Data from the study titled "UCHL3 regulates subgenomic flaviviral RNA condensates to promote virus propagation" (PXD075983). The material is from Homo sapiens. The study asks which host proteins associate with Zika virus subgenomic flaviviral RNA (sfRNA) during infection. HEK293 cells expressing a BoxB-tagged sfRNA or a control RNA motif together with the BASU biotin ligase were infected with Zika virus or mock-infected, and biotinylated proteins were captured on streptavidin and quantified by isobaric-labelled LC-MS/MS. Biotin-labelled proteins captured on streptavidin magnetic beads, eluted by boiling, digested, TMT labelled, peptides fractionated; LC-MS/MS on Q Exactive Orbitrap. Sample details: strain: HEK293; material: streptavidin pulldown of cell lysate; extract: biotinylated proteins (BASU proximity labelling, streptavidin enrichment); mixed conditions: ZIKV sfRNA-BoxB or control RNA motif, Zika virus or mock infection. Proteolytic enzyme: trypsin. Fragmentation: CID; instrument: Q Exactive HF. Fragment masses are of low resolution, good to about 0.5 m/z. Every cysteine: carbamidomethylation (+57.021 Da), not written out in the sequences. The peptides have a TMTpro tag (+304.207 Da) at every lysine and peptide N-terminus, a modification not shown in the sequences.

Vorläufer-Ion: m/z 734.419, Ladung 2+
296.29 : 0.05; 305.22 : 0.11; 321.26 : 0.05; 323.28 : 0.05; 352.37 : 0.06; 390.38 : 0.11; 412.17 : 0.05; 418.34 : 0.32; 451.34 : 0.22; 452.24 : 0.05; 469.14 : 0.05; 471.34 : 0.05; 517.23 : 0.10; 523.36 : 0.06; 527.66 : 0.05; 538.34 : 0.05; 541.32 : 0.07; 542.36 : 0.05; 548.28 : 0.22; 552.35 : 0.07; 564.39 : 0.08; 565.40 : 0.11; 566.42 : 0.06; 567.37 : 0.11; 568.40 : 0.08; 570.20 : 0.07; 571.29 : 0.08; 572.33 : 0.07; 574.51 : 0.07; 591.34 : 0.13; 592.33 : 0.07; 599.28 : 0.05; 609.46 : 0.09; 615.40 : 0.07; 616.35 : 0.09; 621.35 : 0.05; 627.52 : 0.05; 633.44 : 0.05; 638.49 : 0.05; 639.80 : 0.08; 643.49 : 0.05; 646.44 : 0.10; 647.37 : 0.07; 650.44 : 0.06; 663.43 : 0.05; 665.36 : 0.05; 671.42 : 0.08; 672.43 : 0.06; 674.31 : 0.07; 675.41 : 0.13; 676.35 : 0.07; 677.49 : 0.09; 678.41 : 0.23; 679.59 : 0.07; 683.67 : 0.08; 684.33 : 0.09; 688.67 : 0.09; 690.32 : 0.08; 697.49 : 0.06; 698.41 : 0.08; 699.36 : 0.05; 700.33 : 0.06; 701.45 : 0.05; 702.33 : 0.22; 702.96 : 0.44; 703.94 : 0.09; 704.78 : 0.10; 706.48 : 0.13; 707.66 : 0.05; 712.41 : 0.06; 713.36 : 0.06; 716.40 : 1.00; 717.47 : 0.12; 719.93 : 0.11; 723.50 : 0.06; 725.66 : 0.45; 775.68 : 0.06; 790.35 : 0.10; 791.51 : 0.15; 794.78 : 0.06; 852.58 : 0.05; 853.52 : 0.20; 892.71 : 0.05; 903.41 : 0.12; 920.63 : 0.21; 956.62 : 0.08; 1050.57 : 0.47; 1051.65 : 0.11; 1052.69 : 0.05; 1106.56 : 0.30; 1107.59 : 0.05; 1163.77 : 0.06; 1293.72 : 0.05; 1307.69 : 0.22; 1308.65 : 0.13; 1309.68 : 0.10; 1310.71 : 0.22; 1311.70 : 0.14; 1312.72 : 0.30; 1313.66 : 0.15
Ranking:
#1 IFLLECNVR 0.99
Formula: C60[13C]7H111N15[15N]2O17S; Matched intensity: 24%; Species: Homo sapiens; Precursor neutral mass: 1466.823 Da; Stretches of unproven order: C6-V8
Explained peaks: 1050.57 y8+ | 725.66 precursor-H2O++ | 418.34 b1+ | 678.41 b3+ | 548.28 y4+ | 920.63 b5+ | 791.51 b4+ | 903.41 y7+ | 390.38 a1+ | 1051.65 y8+ isotope | 565.40 b2+ | 790.35 y6+ | 679.59 b3+ isotope | 650.44 a3+ | 1293.72 b8+